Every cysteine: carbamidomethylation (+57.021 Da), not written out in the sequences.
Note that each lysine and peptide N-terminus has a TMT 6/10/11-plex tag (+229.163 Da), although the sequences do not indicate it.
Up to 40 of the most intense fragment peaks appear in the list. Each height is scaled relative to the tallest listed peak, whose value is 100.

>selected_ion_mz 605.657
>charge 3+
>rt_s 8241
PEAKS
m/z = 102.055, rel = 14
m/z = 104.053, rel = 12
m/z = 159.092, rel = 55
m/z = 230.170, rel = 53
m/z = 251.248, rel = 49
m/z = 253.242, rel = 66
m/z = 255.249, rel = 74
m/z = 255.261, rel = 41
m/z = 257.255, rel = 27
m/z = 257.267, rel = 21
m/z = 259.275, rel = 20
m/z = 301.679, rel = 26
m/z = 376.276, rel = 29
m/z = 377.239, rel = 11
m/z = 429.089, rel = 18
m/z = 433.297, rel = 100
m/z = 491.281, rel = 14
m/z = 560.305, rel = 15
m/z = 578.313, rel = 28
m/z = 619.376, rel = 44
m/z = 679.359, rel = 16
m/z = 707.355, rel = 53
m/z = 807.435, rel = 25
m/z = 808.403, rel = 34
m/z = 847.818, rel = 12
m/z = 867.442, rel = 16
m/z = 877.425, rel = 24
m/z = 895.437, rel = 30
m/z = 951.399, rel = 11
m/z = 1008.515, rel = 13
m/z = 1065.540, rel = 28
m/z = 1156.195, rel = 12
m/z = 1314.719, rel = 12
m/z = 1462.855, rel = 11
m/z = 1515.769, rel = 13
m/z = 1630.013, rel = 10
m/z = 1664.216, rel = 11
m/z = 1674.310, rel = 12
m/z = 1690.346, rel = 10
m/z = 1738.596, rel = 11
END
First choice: FGGSETSLGMWGK
Conf.: secure, 99%
Next best: none close
Molecular formula: C76[13C]8H129N17[15N]2O23S | Monoisotopic mass: 1813.9439 Da | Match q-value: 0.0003 | Source protein: Glucosidase 2 subunit beta (A0A3Q2E7R0) | Protein positions: 445-457 | Taxon: Cyprinodon variegatus | Measured neutral mass: 1813.949 Da | Order not shown by the fragments: none
Assignments: 102.055 [E immonium] | 104.053 [M immonium] | 159.092 [W immonium] | 230.170 [intact tag] | 301.679 [y3-NH3(2+)] | 376.276 [y1] | 377.239 [b1] | 433.297 [y2] | 491.281 [b3] | 560.305 [b4-H2O] | 578.313 [b4] | 619.376 [y3] | 679.359 [a5] | 707.355 [b5] | 807.435 [y5] | 808.403 [b6] | 867.442 [a7] | 877.425 [b7-H2O] | 895.437 [b7] | 1008.515 [b8] | 1065.540 [b9]

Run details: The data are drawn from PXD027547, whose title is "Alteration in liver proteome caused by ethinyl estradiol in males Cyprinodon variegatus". Organism: Cyprinodon variegatus. Experimental condition: run type: fraction series; material: liver; sex: male; TMT mix: 5 ethinyl estradiol 100 ng/L pools and 5 solvent control (DMSO) pools; time: 7 days exposure. Protease for the digest: trypsin. Spectra from LTQ Orbitrap Elite.